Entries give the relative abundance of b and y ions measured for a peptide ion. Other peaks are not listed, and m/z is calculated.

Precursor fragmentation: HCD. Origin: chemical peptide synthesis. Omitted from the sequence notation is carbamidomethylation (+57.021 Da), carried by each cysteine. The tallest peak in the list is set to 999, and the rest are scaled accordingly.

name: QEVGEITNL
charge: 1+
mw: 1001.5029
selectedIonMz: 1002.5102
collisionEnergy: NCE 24
mz: [874.452, 871.416, 757.373, 745.409, 656.325, 646.341, 589.319, 543.241, 460.277, 414.198, 357.177, 347.193, 258.108]
y: [30, 390, 509, 519, 999, 300, 50, 500, 180, 50, 160, 160, 90]
annotation: ["y8", "b8", "b7", "y7", "b6", "y6", "y5", "b5", "y4", "b4", "b3", "y3", "b2"]

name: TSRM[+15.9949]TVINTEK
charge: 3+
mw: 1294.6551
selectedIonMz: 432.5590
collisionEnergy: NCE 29
mz: [805.424, 703.398, 692.340, 604.330, 597.811, 593.271, 554.295, 491.246, 377.203, 346.673, 345.188, 302.669, 297.139, 276.155, 246.615, 189.087, 147.113]
y: [30, 90, 280, 999, 170, 360, 50, 559, 280, 60, 50, 20, 100, 130, 60, 50, 190]
annotation: ["b7", "y6", "b6", "y5", "y10++", "b5", "y9++", "y4", "y3", "b6++", "b3", "y5++", "b5++", "y2", "b4++", "b2", "y1"]

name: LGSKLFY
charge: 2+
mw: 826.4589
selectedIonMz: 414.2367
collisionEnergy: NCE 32
mz: [714.382, 657.361, 646.392, 570.329, 499.324, 442.234, 386.240, 329.150, 182.081, 171.113]
y: [320, 120, 90, 80, 140, 30, 999, 130, 519, 190]
annotation: ["y6", "y5", "b6", "y4", "b5", "y3", "b4", "y2", "y1", "b2"]

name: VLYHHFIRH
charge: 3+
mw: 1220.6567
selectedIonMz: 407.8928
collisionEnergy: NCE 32
mz: [846.448, 709.389, 572.330, 561.801, 505.259, 425.262, 423.728, 399.208, 355.198, 312.178, 286.669, 213.160, 156.077]
y: [60, 649, 539, 130, 150, 90, 350, 20, 420, 40, 50, 50, 999]
annotation: ["y6", "y5", "y4", "y8++", "y7++", "y3", "y6++", "b6++", "y5++", "y2", "y4++", "b2", "y1"]

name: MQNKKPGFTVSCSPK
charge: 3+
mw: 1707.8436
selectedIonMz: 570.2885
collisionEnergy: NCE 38
mz: [1207.614, 1079.519, 982.466, 925.445, 789.409, 784.413, 781.876, 778.376, 725.380, 677.329, 630.339, 609.819, 604.311, 578.260, 566.303, 540.263, 516.768, 491.228, 466.245, 463.226, 374.149, 339.168, 331.198, 289.634, 260.106, 244.166, 147.113]
y: [80, 999, 200, 120, 30, 30, 20, 380, 40, 460, 60, 20, 150, 869, 30, 90, 20, 200, 20, 20, 60, 20, 300, 20, 350, 919, 290]
annotation: ["y11", "y10", "y9", "y8", "y14++", "b7", "b14++", "y7", "y13++", "y6", "b5", "b11++", "y11++", "y5", "b10++", "y10++", "b9++", "y4", "b8++", "y8++", "b3", "y6++", "y3", "y5++", "b2", "y2", "y1"]

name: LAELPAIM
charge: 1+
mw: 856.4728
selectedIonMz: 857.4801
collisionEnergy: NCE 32
mz: [708.429, 595.345, 544.316, 524.308, 431.232, 427.255, 334.180, 314.171, 263.142, 185.128, 150.058]
y: [50, 310, 70, 90, 999, 170, 40, 969, 470, 549, 30]
annotation: ["b7", "b6", "y5", "b5", "y4", "b4", "y3", "b3", "y2", "b2", "y1"]

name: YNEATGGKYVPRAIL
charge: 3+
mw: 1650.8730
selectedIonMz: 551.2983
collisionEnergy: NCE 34
mz: [1245.731, 1174.694, 1073.647, 1016.625, 984.442, 959.604, 831.509, 821.379, 744.912, 687.891, 668.445, 623.369, 587.851, 569.377, 537.327, 508.816, 480.305, 407.156, 285.192, 278.114, 245.186, 132.102]
y: [40, 90, 150, 70, 10, 50, 450, 20, 270, 260, 280, 250, 280, 999, 120, 40, 50, 60, 30, 280, 20, 80]
annotation: ["y12", "y11", "y10", "y9", "b9", "y8", "y7", "b8", "y14++", "y13++", "y6", "y12++", "y11++", "y5", "y10++", "y9++", "y8++", "b3", "y5++", "b2", "y2", "y1"]